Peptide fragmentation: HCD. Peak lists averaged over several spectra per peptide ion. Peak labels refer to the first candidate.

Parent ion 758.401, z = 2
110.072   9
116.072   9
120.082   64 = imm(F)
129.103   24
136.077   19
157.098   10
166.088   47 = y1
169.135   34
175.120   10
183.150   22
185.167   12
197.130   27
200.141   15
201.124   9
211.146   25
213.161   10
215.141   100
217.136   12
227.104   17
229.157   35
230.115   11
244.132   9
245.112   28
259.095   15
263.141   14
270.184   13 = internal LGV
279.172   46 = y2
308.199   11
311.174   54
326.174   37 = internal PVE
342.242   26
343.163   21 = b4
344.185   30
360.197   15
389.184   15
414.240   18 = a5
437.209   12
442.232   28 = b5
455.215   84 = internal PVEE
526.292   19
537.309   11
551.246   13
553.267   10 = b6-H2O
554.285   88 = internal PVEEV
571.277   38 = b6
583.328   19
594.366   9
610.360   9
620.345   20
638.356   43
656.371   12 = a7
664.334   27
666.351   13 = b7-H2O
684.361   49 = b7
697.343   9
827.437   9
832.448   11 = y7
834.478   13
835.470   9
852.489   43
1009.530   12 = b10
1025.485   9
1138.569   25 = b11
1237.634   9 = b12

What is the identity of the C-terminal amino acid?
F (phenylalanine).

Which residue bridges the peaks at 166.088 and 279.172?
The step is 113.084; leucine or isoleucine (L/I) has residue mass 113.084 and matches it.

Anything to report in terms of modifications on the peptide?
No, nothing to report.

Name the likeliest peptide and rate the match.
GDLGVEIPVEEVIF [confident, 99%]

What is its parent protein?
Pyruvate kinase I (pykF, P0AD61), residues 245 to 258.

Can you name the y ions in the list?
y1, y2 and y7.

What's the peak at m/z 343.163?
The peak at m/z 343.163 comes from b4, that is, the first 4 residues (GDLG), charge 1+.

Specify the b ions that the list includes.
b4, b5, b6, b7, b10, b11 and b12.